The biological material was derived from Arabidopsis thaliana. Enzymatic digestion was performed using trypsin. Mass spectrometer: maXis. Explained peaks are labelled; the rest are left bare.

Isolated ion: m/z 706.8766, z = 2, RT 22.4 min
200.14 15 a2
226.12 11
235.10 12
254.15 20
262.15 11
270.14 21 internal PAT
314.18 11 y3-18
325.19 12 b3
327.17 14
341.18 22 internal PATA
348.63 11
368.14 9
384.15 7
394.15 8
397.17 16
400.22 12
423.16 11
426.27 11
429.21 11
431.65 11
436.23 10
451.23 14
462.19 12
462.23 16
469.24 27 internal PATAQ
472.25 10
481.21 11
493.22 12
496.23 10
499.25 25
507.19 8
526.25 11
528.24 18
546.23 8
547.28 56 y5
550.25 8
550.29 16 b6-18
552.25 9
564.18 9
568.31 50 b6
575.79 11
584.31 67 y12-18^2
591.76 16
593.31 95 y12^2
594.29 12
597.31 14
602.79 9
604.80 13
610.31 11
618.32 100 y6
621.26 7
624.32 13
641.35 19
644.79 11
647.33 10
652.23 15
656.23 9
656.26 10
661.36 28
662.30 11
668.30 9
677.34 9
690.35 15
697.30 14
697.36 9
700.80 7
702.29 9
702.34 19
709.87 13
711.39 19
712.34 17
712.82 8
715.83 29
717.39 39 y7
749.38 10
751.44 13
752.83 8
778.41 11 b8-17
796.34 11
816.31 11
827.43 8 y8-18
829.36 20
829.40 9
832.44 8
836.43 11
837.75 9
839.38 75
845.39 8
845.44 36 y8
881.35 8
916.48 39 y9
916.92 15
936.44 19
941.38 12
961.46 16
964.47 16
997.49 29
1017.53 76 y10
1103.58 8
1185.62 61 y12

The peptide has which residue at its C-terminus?
It is lysine (K).

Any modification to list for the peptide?
No, there is none to report.

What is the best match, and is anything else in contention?
NLPATAQVASQQGK (very high)